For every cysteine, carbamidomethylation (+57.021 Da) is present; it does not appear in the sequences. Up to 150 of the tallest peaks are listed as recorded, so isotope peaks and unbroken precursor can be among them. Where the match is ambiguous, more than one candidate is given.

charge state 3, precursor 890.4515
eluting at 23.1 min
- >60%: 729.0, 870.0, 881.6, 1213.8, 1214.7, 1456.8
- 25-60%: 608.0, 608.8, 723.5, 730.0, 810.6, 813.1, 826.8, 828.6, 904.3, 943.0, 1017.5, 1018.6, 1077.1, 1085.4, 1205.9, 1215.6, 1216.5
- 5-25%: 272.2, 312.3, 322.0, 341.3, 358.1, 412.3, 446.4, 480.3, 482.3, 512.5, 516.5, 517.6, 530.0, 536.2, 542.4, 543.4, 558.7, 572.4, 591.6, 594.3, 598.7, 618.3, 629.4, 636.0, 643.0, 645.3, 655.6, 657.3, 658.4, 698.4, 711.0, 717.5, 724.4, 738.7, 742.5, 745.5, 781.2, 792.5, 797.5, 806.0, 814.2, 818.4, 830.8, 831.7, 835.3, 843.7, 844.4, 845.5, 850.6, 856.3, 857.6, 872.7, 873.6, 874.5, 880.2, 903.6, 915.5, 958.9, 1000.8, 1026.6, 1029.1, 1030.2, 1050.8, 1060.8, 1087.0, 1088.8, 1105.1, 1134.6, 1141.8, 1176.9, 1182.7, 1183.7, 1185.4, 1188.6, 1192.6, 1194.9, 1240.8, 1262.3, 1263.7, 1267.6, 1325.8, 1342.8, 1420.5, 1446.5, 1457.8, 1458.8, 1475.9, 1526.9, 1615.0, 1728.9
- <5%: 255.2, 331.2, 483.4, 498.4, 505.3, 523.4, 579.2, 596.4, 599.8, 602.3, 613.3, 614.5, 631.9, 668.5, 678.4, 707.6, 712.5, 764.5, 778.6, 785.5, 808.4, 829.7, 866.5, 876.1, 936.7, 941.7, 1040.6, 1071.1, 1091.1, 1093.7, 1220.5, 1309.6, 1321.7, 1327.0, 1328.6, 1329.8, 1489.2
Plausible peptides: {"LQKQDGDRDSALEPVNGEVTDAALK": "99%"}
Mods: none
Theoretical neutral mass: 2668.3304 Da
Error: +0.8 ppm
Bonds covered: 16 of 24
From protein: Family with sequence similarity 169, member A (Fam169a, A0A8I6G2A6)
Precursor neutral mass: 2668.333 Da
Annotated peaks: y12 (1213.8), b13 (1456.8), b15^2 (826.8), b17^3 (608.8), y18^2 (943.0), y10 (1017.5), b23^2 or y23-H2O^2 (1205.9), b20^2 (1077.1), y9 (903.6), y22-H2O^2 (1141.8), y21^2 (1087.0), y7 (717.5), b21^2 (1134.6), b10^2 (572.4), y13 (1342.8), b12-H2O^2 (655.6), y6 (618.3), b4-H2O (480.3), y20^2 (1029.1), b13 13C (1457.8), y15 (1526.9), b19^2 (1026.6), b24^2 (1262.3), y17 (1728.9), y3 (331.2), b7 (785.5), b8 (941.7), b5-NH3 (596.4), b5 (613.3), b4 (498.4)

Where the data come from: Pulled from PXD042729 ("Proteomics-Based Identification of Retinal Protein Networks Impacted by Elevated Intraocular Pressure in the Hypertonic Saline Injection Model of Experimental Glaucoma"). Organism: Rattus norvegicus. Retinal protein extraction, reduction, alkylation and trypsin digestion; nanoLC on a 15 cm EASY-Spray PepMap C18 column with a 2 h gradient; data-dependent CID MS/MS on an LTQ Orbitrap Velos Pro; two technical repeats per sample. Sample conditions: strain: Brown Norway; material: retina. The digest was prepared with trypsin. Mass spectrometer used: LTQ Orbitrap Velos. Fragments were measured at unit resolution, so match them within 0.5 m/z.